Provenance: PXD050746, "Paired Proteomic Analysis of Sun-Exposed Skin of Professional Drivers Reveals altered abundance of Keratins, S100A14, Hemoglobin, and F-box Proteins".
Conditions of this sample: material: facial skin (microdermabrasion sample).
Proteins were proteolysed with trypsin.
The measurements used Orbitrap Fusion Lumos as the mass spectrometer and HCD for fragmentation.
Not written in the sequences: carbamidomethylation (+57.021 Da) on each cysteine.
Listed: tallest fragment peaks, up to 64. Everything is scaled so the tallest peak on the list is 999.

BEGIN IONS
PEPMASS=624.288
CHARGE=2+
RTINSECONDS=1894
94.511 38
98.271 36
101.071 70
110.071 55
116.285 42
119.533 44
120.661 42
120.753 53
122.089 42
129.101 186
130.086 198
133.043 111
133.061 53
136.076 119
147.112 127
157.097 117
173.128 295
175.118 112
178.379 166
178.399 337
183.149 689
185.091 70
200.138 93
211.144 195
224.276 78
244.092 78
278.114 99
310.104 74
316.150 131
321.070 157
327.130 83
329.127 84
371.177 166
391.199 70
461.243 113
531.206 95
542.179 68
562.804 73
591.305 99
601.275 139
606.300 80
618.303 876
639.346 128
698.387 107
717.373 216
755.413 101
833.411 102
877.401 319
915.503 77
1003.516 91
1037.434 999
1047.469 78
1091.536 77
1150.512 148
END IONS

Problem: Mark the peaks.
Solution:
175.118 → y1
618.303 → y5
717.373 → y6
877.401 → y7
1037.434 → y8
1150.512 → y9
211.144 → b2
371.177 → b3
531.206 → b4
601.275 → y5-NH3
183.149 → a2
321.070 → internal CC
133.043 → Imm-C(cam)

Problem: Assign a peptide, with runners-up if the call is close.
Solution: PICCVPVCSR
Certainty: 99%

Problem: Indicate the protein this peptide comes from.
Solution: Keratin-associated protein 10-11 (KRTAP10-11, P60412), residues 201 to 210.

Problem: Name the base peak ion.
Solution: Peak m/z 1037.434 -> y8: the last 8 residues (CCVPVCSR), charge 1+.

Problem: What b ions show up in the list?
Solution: b2, b3 and b4.